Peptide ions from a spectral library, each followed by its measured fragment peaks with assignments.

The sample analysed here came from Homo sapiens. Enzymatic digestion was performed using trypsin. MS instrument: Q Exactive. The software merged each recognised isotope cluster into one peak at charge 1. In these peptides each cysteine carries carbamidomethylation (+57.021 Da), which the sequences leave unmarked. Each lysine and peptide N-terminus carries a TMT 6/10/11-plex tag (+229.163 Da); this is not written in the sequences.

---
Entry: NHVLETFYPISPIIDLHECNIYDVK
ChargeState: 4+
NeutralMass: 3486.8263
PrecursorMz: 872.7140
msms:
- [110.07, 0.08, "Imm-H"]
- [120.08, 0.11, "Imm-F"]
- [136.08, 0.13, "Imm-Y"]
- [183.15, 0.26, "int PI-CO"]
- [185.09, 0.03, "int SP"]
- [211.14, 0.13, "int PI"]
- [227.14, 0.03]
- [229.08, 0.02]
- [230.17, 0.13, "tag ion"]
- [241.14, 0.03, "b2 2+"]
- [251.15, 0.02, "int LH"]
- [267.11, 0.02, "int HE"]
- [280.16, 0.04, "int PIS-H2O"]
- [298.18, 0.22, "int PIS"]
- [324.23, 0.02, "int PII"]
- [326.17, 0.02]
- [333.22, 0.02]
- [344.21, 0.09, "b1"]
- [376.28, 0.27, "y1"]
- [411.26, 0.03, "int ISPI"]
- [439.25, 0.20, "int PIID"]
- [448.26, 0.03]
- [452.75, 0.03]
- [475.34, 0.37, "y2"]
- [481.27, 0.66, "b2"]
- [512.79, 0.03]
- [521.80, 0.08]
- [535.79, 0.03, "b7 2+"]
- [552.34, 0.07, "a3"]
- [580.34, 0.64, "b3"]
- [590.37, 0.14, "y3"]
- [654.26, 0.03]
- [689.39, 0.03, "int PIIDLH"]
- [693.42, 0.35, "b4"]
- [704.35, 0.03]
- [736.42, 0.02]
- [753.43, 0.27, "y4"]
- [760.89, 0.02]
- [822.46, 0.50, "b5"]
- [866.51, 0.05, "y5"]
- [888.48, 0.04]
- [905.50, 1.00, "b6-H2O"]
- [923.51, 0.37, "b6"]
- [932.54, 0.03]
- [933.54, 0.05]
- [971.01, 0.02, "y14-NH3 2+"]
- [980.55, 0.09]
- [1042.58, 0.02, "a7"]
- [1052.57, 0.17, "b7-H2O"]
- [1070.58, 0.14, "b7"]
- [1140.59, 0.16, "y7"]
- [1233.65, 0.03, "b8"]
- [1269.63, 0.16, "y8"]
- [1406.69, 0.19, "y9"]
- [1520.79, 0.02]
- [1536.84, 0.02]
- [1635.80, 0.04]
- [1745.82, 0.15]
- [1958.03, 0.09, "y14"]
- [2045.06, 0.09, "y15"]
- [2103.97, 0.02]
- [2255.20, 0.04, "y17"]
- [3039.59, 0.02]
- [3303.41, 0.02]
Confidence: 99%

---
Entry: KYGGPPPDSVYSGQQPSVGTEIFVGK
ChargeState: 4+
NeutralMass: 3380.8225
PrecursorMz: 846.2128
msms:
- [120.08, 0.03, "Imm-F"]
- [136.08, 0.13, "Imm-Y"]
- [145.06, 0.02, "int SG"]
- [157.10, 0.02, "int VG"]
- [167.08, 0.04, "int PS-H2O"]
- [185.09, 0.05, "int PS"]
- [186.09, 0.04, "int GQ"]
- [230.17, 0.13, "tag ion"]
- [240.10, 0.04]
- [251.10, 0.03, "int YS"]
- [257.12, 0.03, "int QQ"]
- [266.15, 0.04]
- [270.11, 0.04, "int GTE-H2O"]
- [273.12, 0.04, "int SGQ"]
- [288.12, 0.02, "int GTE"]
- [297.12, 0.03]
- [325.15, 0.03]
- [341.18, 0.03, "int PSVG"]
- [376.28, 0.13, "y1"]
- [424.22, 0.03]
- [433.30, 0.65, "y2"]
- [436.18, 0.03, "int YSGQ"]
- [532.36, 0.40, "y3"]
- [535.25, 0.04]
- [553.26, 0.04]
- [571.27, 0.05, "int PSVGTE"]
- [587.43, 0.08, "b1"]
- [679.43, 0.49, "y4"]
- [750.49, 0.04, "b2"]
- [792.52, 0.20, "y5"]
- [807.51, 0.05, "b3"]
- [864.53, 0.35, "b4"]
- [921.56, 0.09, "y6"]
- [933.59, 0.02, "a5"]
- [961.59, 0.19, "b5"]
- [1002.02, 0.03, "b15-NH3 2+"]
- [1022.61, 0.05, "y7"]
- [1030.64, 0.04]
- [1079.63, 0.28, "y8"]
- [1270.72, 0.94, "b8"]
- [1329.75, 0.06, "a9"]
- [1339.74, 0.33, "b9-H2O"]
- [1344.76, 0.02, "y11-H2O"]
- [1357.75, 0.84, "b9"]
- [1362.78, 0.25, "y11"]
- [1410.81, 0.07]
- [1428.82, 0.22, "a10"]
- [1438.81, 0.29, "b10-H2O"]
- [1456.82, 1.00, "b10"]
- [1591.89, 0.09, "a11"]
- [1619.88, 0.52, "b11"]
- [1678.91, 0.03, "a12"]
- [1688.90, 0.11, "b12-H2O"]
- [1706.91, 0.22, "b12"]
- [1745.92, 0.07, "b13-H2O"]
- [1763.93, 0.16, "b13"]
- [1780.96, 0.14]
- [1864.00, 0.08, "a14"]
- [1891.99, 0.33, "b14"]
- [1909.02, 0.10]
- [1976.06, 0.04]
- [1992.06, 0.06, "a15"]
- [2020.05, 0.41, "b15"]
- [2204.14, 0.03, "b17"]
Confidence: 99%

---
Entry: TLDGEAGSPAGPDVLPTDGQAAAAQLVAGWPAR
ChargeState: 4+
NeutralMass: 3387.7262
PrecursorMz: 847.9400
msms:
- [141.10, 0.07]
- [159.09, 0.14, "Imm-W"]
- [162.39, 0.08]
- [175.12, 0.31, "y1"]
- [177.85, 0.07]
- [185.09, 0.52, "int SP"]
- [196.36, 0.08]
- [213.09, 0.25, "int PD"]
- [213.93, 0.07]
- [216.32, 0.08]
- [230.17, 0.45, "tag ion"]
- [270.11, 0.12, "int GPD"]
- [286.88, 0.09]
- [312.15, 0.26, "int PDV"]
- [314.13, 0.20, "int PTD"]
- [326.18, 0.33, "y3-NH3"]
- [331.22, 0.11, "b1"]
- [335.09, 0.10]
- [343.21, 0.78, "y3"]
- [357.38, 0.10]
- [369.22, 0.14]
- [386.41, 0.10]
- [388.18, 0.12]
- [392.19, 0.19]
- [416.20, 0.10]
- [438.20, 0.25, "int PAGPD"]
- [443.11, 0.11]
- [447.31, 0.27]
- [463.29, 0.11]
- [467.68, 0.12]
- [479.83, 0.10]
- [499.21, 0.19, "int PTDGQ"]
- [509.34, 0.15]
- [529.28, 0.10, "y4"]
- [543.45, 0.11]
- [547.72, 0.10]
- [559.33, 0.76, "b3"]
- [571.25, 0.11]
- [586.31, 0.64, "y5"]
- [598.38, 0.11]
- [631.69, 0.12]
- [650.35, 0.13]
- [657.35, 0.51, "y6"]
- [681.41, 0.39]
- [726.38, 0.15]
- [745.39, 1.00, "b5"]
- [754.46, 0.39]
- [756.41, 0.53, "y7"]
- [816.43, 0.31, "b6"]
- [823.62, 0.13]
- [838.28, 0.12]
- [869.49, 0.16, "y8"]
- [873.45, 0.67, "b7"]
- [942.47, 0.58, "b8-H2O"]
- [960.48, 0.69, "b8"]
- [961.49, 0.71, "b8 13C"]
- [997.56, 0.15, "y9"]
- [1028.42, 0.14]
- [1068.60, 0.16, "y10"]
- [1100.58, 0.14]
- [1139.63, 0.77, "y11"]
- [1341.64, 0.16]
- [1439.69, 0.17]
- [1439.70, 0.29]
Confidence: 99%

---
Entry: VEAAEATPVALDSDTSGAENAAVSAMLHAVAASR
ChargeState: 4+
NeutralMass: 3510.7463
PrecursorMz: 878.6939
msms:
- [121.72, 0.01]
- [165.40, 0.02]
- [169.13, 0.22, "int PV-CO"]
- [189.33, 0.02]
- [197.13, 0.20, "int PV"]
- [203.07, 0.03, "int DS"]
- [207.62, 0.02]
- [223.34, 0.02]
- [225.36, 0.02]
- [230.17, 0.04, "tag ion"]
- [232.96, 0.02]
- [245.91, 0.02]
- [268.17, 0.24, "int PVA"]
- [276.12, 0.02]
- [297.12, 0.02, "int AEN-H2O"]
- [315.13, 0.02, "int AEN"]
- [322.38, 0.02]
- [329.24, 0.06, "b1"]
- [329.93, 0.02]
- [333.19, 0.04, "y3"]
- [334.11, 0.02]
- [373.32, 0.02]
- [376.28, 0.10]
- [382.93, 0.02]
- [400.72, 0.10]
- [404.22, 0.16, "y4"]
- [441.74, 0.03]
- [451.24, 0.06]
- [451.74, 0.06]
- [458.28, 0.07, "b2"]
- [477.27, 0.03]
- [489.36, 0.03]
- [490.77, 0.08]
- [496.28, 0.03, "int PVALD"]
- [497.20, 0.02]
- [503.29, 0.19, "y5"]
- [510.78, 0.02]
- [529.32, 0.23, "b3"]
- [549.30, 0.04]
- [574.33, 0.22, "y6"]
- [600.35, 0.38, "b4"]
- [655.47, 0.03]
- [701.40, 0.03, "a5"]
- [711.39, 0.25, "y7"]
- [728.39, 0.03]
- [729.40, 0.74, "b5"]
- [755.86, 0.03]
- [800.43, 0.71, "b6"]
- [824.48, 0.06, "y8"]
- [857.46, 0.14]
- [873.48, 0.04]
- [883.47, 0.62, "b7-H2O"]
- [901.48, 1.00, "b7"]
- [955.51, 0.07, "y9"]
- [1026.55, 0.05, "y10"]
- [1113.58, 0.77, "y11"]
- [1168.63, 0.04, "b10"]
- [1195.11, 0.03]
- [1212.66, 0.23, "y12"]
- [1283.68, 0.37, "y13"]
- [1354.73, 0.03, "y14"]
- [1597.82, 0.04]
- [2513.22, 0.04]
- [2829.58, 0.04]
Confidence: 99%